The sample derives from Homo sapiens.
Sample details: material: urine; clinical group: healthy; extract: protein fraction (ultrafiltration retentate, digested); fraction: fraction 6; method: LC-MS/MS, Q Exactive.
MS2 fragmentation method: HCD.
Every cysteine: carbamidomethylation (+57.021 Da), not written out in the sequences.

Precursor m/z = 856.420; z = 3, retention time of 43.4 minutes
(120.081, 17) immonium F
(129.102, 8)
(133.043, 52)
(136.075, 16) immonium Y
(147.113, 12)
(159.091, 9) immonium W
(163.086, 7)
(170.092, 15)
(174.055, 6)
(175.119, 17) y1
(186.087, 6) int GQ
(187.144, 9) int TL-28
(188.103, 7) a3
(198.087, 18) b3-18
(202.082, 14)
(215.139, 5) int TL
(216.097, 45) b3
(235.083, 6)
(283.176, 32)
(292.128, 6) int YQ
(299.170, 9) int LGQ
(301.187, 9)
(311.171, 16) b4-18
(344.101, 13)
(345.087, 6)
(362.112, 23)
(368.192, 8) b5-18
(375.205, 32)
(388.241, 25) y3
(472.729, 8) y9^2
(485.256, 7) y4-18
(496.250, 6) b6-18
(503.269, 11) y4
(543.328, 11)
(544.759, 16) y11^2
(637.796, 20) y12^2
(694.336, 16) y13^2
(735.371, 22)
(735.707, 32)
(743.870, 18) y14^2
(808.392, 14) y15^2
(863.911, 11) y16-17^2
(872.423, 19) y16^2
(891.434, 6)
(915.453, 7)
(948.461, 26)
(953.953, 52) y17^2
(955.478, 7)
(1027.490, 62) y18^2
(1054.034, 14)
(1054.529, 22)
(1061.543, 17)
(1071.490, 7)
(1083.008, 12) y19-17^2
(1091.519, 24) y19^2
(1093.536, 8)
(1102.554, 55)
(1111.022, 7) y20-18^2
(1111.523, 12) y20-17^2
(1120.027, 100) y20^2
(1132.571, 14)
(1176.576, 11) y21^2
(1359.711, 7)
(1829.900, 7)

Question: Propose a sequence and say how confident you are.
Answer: GGTLGQFYQEVLWGSPAASDDGRR, probability 90%

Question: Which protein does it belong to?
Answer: Inter-alpha-trypsin inhibitor heavy chain H4 (ITIH4, Q14624), residues 872 to 895.